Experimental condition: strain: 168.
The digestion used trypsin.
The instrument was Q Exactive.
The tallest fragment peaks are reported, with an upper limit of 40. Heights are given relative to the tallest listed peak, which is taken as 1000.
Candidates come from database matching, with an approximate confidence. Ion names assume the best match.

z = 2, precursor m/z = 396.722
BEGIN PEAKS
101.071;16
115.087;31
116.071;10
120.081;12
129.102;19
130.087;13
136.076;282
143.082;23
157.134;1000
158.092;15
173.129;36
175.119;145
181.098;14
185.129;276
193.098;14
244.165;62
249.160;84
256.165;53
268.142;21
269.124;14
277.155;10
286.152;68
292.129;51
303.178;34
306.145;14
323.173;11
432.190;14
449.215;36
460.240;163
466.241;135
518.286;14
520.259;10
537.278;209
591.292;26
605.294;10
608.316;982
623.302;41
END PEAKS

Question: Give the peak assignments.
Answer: Q immonium 101.071; AA-CO internal 115.087; Y immonium 136.076; AA internal 143.082; a2+ 157.134; y1-NH3+ 158.092; y1+ 175.119; b2+ 185.129; b3+ 256.165; y2-NH3+ 286.152; YQ internal 292.129; y2+ 303.178; AAY internal 306.145; y3-NH3+ 449.215; y3+ 466.241; y4+ 537.278; y5-NH3+ 591.292; y5+ 608.316

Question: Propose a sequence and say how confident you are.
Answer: AIAAYQR, probability 0.99

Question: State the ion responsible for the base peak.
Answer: The peak at m/z 157.134 belongs to a2+, i.e. the first 2 residues (AI), charge 1+, minus CO.